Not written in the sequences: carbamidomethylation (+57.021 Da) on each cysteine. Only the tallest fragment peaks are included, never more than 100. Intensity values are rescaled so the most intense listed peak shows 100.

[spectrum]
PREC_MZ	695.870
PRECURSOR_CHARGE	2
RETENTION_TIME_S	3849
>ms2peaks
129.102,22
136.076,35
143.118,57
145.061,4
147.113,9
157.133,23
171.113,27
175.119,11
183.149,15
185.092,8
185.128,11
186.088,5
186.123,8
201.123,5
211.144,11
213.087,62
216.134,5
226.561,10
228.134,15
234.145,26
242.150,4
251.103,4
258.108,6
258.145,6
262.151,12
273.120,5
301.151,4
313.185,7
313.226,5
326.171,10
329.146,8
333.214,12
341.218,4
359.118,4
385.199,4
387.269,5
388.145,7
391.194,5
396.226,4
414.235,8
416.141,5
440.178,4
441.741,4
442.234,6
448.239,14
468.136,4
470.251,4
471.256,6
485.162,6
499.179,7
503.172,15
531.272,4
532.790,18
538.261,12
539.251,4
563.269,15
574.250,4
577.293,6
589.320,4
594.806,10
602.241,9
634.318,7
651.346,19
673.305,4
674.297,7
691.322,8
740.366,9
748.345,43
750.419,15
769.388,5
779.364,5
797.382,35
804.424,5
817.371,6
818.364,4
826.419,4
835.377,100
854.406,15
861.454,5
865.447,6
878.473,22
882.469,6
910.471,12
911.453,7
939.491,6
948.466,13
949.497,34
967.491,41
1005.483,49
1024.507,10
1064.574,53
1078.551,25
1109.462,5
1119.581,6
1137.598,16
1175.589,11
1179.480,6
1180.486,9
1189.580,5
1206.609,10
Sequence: ALQEAQVIFESR 99%
Modifications: none; Intensity explained: 17%; Bonds covered: 10 of 11; Source protein: S-layer protein (Ferpe_1923, H9UEM9); Position in protein: 200-211; Peptide ends: one end was not made by the enzyme; Order not shown by the fragments: A1-L2
Identified fragments: {"1078.551": "y9", "157.133": "a2", "878.473": "y7", "651.346": "y5", "750.419": "y6", "538.261": "y4", "262.151": "y2", "175.119": "y1", "185.128": "b2", "1206.609": "y10", "594.806": "y10-H2O++", "414.235": "a4", "313.185": "b3", "634.318": "y5-NH3", "442.234": "b4", "391.194": "y3", "861.454": "y7-NH3", "1189.580": "y10-NH3", "531.272": "y9-NH3++"}

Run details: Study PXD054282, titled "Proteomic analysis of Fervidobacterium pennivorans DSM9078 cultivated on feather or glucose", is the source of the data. Sample origin: Fervidobacterium pennivorans DSM 9078. Sample details: strain: DSM 9078; genome: CP003260. The protease here was trypsin. MS used: Orbitrap Exploris 480.